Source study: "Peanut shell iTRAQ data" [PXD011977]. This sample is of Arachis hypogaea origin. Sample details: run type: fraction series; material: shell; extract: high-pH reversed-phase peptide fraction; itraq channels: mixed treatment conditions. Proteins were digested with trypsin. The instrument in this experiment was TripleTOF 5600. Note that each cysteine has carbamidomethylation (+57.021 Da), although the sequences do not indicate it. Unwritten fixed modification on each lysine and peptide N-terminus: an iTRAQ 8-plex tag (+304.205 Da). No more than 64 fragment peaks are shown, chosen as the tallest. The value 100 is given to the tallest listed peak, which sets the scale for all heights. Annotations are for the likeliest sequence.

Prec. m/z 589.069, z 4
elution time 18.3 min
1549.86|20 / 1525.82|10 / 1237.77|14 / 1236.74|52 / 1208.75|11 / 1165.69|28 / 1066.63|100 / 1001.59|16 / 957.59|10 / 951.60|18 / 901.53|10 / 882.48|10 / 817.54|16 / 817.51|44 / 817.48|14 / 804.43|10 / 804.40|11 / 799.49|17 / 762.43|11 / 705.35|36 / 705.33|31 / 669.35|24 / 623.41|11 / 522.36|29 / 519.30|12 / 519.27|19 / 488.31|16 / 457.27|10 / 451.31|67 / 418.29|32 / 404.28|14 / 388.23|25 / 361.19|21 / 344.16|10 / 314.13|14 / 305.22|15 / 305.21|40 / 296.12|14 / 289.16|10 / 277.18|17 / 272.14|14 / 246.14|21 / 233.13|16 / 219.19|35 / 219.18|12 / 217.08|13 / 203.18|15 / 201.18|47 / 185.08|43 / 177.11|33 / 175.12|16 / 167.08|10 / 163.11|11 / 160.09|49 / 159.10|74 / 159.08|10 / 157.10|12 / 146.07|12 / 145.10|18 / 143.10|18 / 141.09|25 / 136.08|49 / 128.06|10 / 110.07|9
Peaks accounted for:
y(1) +R: 175.12
y(2) +N: 289.16
y(3) +V: 388.23
y(4) +M: 519.27
y(6) +DA: 705.33
y(7) +V: 804.40
b(1) +V: 404.28
b(3) +KD: 951.60
b(4) +D: 1066.63
b(5) +V: 1165.69
b(6) +A: 1236.74
b(9) +PSE: 1549.86
b(11)++ +VD: 882.48
y(2)-NH3: 272.14
y(6)-H2O++: 344.16
a(6): 1208.75
int(PSE-H2O): 296.12
int(PSE): 314.13
int(KDDV): 762.43
Candidates:
#1 VKDDVAPSEVDAMVNR: near certain, 99%
Modified residues: only the fixed ones
Theoretical neutral mass: 2352.2569 Da
Residues the ladder does not order: K2-D3, P7-E9